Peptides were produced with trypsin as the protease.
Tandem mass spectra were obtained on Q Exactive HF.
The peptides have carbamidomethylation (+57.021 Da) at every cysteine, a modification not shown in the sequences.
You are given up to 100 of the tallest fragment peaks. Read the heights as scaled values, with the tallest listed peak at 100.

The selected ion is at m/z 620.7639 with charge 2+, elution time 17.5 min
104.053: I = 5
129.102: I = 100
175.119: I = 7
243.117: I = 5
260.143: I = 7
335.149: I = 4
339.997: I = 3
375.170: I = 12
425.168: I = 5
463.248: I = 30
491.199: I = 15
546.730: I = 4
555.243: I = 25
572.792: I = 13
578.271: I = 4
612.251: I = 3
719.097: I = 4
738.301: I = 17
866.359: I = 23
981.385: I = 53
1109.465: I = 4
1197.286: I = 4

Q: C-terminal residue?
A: Arginine (R).

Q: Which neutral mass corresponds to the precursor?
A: The value is 1239.513 Da, the product of (m/z − 1.00728) and 2.

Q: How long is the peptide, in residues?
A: The peptide is 9 residues long.

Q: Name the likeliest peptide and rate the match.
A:
1) MKDQCDKCR - 0.99

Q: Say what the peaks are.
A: Imm-M = 104.053, y1 = 175.119, b2-NH3 = 243.117, b2 = 260.143, y2 = 335.149, b3 = 375.170, y6-NH3++ = 425.168, y3 = 463.248, y7++ = 491.199, y8-NH3++ = 546.730, y8++ = 555.243, y4 = 578.271, prec-NH3++ = 612.251, y5 = 738.301, y6 = 866.359, y7 = 981.385, y8 = 1109.465